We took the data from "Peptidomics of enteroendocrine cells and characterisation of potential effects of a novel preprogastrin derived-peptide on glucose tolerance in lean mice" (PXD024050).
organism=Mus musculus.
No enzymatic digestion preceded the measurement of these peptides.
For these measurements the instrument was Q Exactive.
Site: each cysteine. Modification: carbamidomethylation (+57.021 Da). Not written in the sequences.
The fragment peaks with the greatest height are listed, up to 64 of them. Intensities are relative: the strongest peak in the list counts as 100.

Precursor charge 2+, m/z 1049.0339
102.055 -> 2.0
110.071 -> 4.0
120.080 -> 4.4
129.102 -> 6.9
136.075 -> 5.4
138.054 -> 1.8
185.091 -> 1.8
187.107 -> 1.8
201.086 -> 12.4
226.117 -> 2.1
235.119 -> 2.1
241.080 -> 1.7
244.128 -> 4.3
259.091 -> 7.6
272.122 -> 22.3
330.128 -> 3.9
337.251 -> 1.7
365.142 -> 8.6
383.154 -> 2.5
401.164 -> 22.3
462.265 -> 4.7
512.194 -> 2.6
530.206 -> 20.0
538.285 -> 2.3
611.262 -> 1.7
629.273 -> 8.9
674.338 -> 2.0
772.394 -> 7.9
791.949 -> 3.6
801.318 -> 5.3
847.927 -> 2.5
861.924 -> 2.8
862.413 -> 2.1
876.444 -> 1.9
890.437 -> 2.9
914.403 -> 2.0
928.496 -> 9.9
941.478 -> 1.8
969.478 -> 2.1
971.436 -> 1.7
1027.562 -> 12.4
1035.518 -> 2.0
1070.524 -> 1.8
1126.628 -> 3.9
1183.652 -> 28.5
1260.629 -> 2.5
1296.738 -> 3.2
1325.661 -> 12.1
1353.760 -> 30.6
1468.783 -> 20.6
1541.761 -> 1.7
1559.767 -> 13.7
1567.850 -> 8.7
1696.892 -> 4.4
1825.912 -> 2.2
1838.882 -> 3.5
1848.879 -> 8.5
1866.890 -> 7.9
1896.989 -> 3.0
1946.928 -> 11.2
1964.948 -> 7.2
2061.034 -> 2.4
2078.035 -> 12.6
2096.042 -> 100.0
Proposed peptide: [+42.0106]-SAAEEVDGLGVVRPHYGSVL [99%]
Elemental formula: C92H145N25O31
Calculated mass: 2096.0538 Da
Precursor mass error: -0.3 ppm
Bond coverage: 16 of 19
Peak assignments:
102.06	a1
110.07	imm H
136.08	imm Y
187.11	internal-SV
201.09	b2
235.12	internal-PH
241.08	internal-EE-H2O
244.13	a3
259.09	internal-EE
272.12	b3
330.13	internal-AEE
383.15	b4-H2O
401.16	b4
512.19	b5-H2O
530.21	b5
538.29	y5
611.26	b6-H2O
629.27	b6
772.39	y7
801.32	b8
861.92	b16++
890.44	b17++
914.40	b9
928.50	y8
971.44	b10
1027.56	y9
1126.63	y10
1183.65	y11
1296.74	y12
1325.66	b13
1353.76	y13
1468.78	y14
1541.76	b15-H2O
1559.77	b15
1567.85	y15
1696.89	y16
1838.88	a18
1848.88	b18-H2O
1866.89	b18
1896.99	y18